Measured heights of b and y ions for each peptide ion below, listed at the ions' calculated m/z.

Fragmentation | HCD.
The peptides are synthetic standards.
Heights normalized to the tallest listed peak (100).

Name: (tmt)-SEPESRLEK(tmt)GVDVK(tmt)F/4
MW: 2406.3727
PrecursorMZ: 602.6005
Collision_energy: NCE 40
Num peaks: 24
166.086 6 y(1)
317.202 18 b(1)
369.223 2 y(4)++
446.245 84 b(2)
458.240 16 b(6)++
505.624 2 b(9)+++
514.782 2 b(7)++
523.344 25 y(2)
543.298 8 b(3)
550.343 2 y(10)+++
557.654 4 b(11)+++
579.354 100 y(11)+++
595.996 80 b(12)+++
622.413 59 y(3)
625.897 22 y(7)++
654.719 45 y(13)+++
672.340 71 b(4)
690.419 14 y(8)++
737.440 22 y(4)
746.961 25 y(9)++
759.372 6 b(5)
836.508 4 y(5)
893.491 18 b(12)++
981.575 2 y(13)++

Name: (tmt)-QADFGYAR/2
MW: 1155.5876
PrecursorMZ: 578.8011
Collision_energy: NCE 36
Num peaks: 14
175.119 44 y(1)
246.156 4 y(2)
358.229 21 b(1)
409.219 2 y(3)
429.266 10 b(2)
466.241 4 y(4)
544.293 79 b(3)
613.309 100 y(5)
691.361 11 b(4)
728.336 7 y(6)
748.383 53 b(5)
799.373 18 y(7)
911.446 26 b(6)
982.483 15 b(7)

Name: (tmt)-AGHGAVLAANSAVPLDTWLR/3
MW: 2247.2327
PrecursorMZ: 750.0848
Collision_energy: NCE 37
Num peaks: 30
175.119 8 y(1)
248.147 5 b(3)++
276.658 29 b(4)++
288.203 2 y(2)
312.177 89 b(5)++
358.229 2 b(2)
361.711 100 b(6)++
418.253 47 b(7)++
450.751 5 y(7)++
453.772 38 b(8)++
474.282 2 y(3)
489.290 12 b(9)++
495.288 4 b(3)
546.312 5 b(10)++
552.309 3 b(4)
575.330 17 y(4)
589.828 5 b(11)++
623.346 9 b(5)
690.357 4 y(5)
722.415 8 b(6)
723.407 2 b(14)++
803.441 2 y(6)
835.499 5 b(7)
900.494 26 y(7)
906.536 3 b(8)
977.573 2 b(9)
999.562 4 y(8)
1070.599 3 y(9)
1157.631 2 y(10)
1271.674 1 y(11)

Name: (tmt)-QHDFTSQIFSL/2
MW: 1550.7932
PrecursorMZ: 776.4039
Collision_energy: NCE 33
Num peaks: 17
132.102 2 y(1)
219.134 11 y(2)
358.229 3 b(1)
366.202 4 y(3)
429.719 25 b(5)++
473.235 17 b(6)++
495.288 6 b(2)
537.264 100 b(7)++
593.806 34 b(8)++
610.315 13 b(3)
667.341 5 b(9)++
757.383 12 b(4)
858.431 9 b(5)
945.463 10 b(6)
1073.521 22 b(7)
1186.605 8 b(8)
1333.674 2 b(9)

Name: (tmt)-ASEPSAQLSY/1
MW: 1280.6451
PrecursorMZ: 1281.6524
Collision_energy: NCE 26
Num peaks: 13
301.207 11 b(1)
388.239 11 b(2)
510.256 3 y(4)
517.282 98 b(3)
614.335 8 b(4)
701.367 23 b(5)
765.378 45 y(7)
772.404 50 b(6)
894.420 3 y(8)
900.462 100 b(7)
981.452 5 y(9)
1013.547 98 b(8)
1100.578 63 b(9)

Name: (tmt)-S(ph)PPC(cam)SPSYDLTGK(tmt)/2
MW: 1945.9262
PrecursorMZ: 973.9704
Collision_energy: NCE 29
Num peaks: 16
376.276 7 y(1)
397.169 100 b(1)
433.297 13 y(2)
534.345 9 y(3)
647.429 20 y(4)
727.363 2 y(11)++
751.305 2 b(4)
762.456 6 y(5)
775.890 29 y(12)++
1012.551 2 y(7)
1109.604 14 y(8)
1196.636 5 y(9)
1300.512 1 b(9)
1356.667 3 y(10)
1453.719 7 y(11)
1550.772 24 y(12)

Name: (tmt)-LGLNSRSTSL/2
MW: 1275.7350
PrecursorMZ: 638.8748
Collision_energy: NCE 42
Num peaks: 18
132.102 26 y(1)
219.134 62 y(2)
320.182 5 y(3)
343.254 78 b(1)
400.276 77 b(2)
407.214 2 y(4)
435.772 57 b(6)++
479.288 10 b(7)++
513.360 100 b(3)
529.811 13 b(8)++
563.315 12 y(5)
573.327 37 b(9)++
627.403 95 b(4)
650.347 18 y(6)
714.435 42 b(5)
764.390 18 y(7)
877.474 10 y(8)
934.495 78 y(9)

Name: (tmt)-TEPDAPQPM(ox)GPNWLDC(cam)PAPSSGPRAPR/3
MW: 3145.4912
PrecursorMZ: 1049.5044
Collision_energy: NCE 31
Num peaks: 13
331.218 3 b(1)
460.260 19 b(2)
546.799 6 y(11)++
626.814 100 y(12)++
672.340 28 b(4)
743.377 9 b(5)
833.910 3 y(15)++
968.489 19 b(7)
1202.568 3 y(22)++
1238.086 28 y(23)++
1252.621 6 y(12)
1344.126 9 y(25)++
1894.884 3 b(15)

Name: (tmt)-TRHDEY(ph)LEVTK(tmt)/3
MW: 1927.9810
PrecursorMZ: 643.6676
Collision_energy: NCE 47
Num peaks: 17
244.163 13 b(2)++
312.693 7 b(3)++
331.218 13 b(1)
370.206 100 b(4)++
376.276 64 y(1)
434.727 60 b(5)++
477.323 75 y(2)
487.319 22 b(2)
556.242 32 b(6)++
576.392 35 y(3)
612.784 8 b(7)++
624.378 3 b(3)
677.306 6 b(8)++
705.434 17 y(4)
739.405 17 b(4)
818.518 3 y(5)
868.447 7 b(5)

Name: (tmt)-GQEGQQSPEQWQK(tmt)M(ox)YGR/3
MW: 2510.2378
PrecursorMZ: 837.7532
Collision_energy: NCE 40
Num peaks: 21
175.119 47 y(1)
232.140 27 y(2)
287.192 37 b(1)
395.204 27 y(3)
415.250 61 b(2)
542.239 5 y(4)
544.293 81 b(3)
601.314 62 b(4)
671.350 3 y(8)++
729.373 100 b(5)
857.431 76 b(6)
944.464 70 b(7)
985.510 7 b(13)++
1027.556 8 y(6)
1041.516 2 b(8)
1059.028 4 b(14)++
1170.559 25 b(9)
1213.635 3 y(7)
1298.617 19 b(10)
1484.697 5 b(11)
1612.755 5 b(12)

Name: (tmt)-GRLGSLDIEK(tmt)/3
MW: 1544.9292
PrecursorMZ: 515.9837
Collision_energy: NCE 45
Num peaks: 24
222.150 18 b(2)++
253.163 1 y(2)++
287.192 5 b(1)
307.203 4 b(4)++
350.719 9 b(5)++
376.276 48 y(1)
407.261 4 b(6)++
443.293 4 b(2)
464.774 100 b(7)++
505.318 51 y(2)
521.316 4 b(8)++
585.838 6 b(9)++
613.398 3 b(4)
618.402 32 y(3)
700.430 6 b(5)
733.429 19 y(4)
813.514 5 b(6)
846.513 3 y(5)
928.541 41 b(7)
933.545 2 y(6)
990.567 3 y(7)
1041.625 2 b(8)
1103.651 2 y(8)
1170.668 3 b(9)

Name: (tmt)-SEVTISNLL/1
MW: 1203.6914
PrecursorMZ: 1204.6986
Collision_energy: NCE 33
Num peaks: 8
317.202 10 b(1)
446.245 51 b(2)
545.313 54 b(3)
646.361 100 b(4)
759.445 59 b(5)
846.477 38 b(6)
960.520 43 b(7)
1073.604 28 b(8)

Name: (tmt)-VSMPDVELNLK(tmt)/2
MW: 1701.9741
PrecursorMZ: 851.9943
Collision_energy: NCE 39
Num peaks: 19
329.239 64 b(1)
376.276 64 y(1)
416.271 100 b(2)
489.360 27 y(2)
547.311 53 b(3)
603.403 35 y(3)
644.364 2 b(4)
716.487 29 y(4)
759.391 48 b(5)
845.529 15 y(5)
858.459 11 b(6)
944.598 19 y(6)
987.502 20 b(7)
1059.625 4 y(7)
1100.586 8 b(8)
1156.677 28 y(8)
1214.629 7 b(9)
1287.718 4 y(9)
1374.750 9 y(10)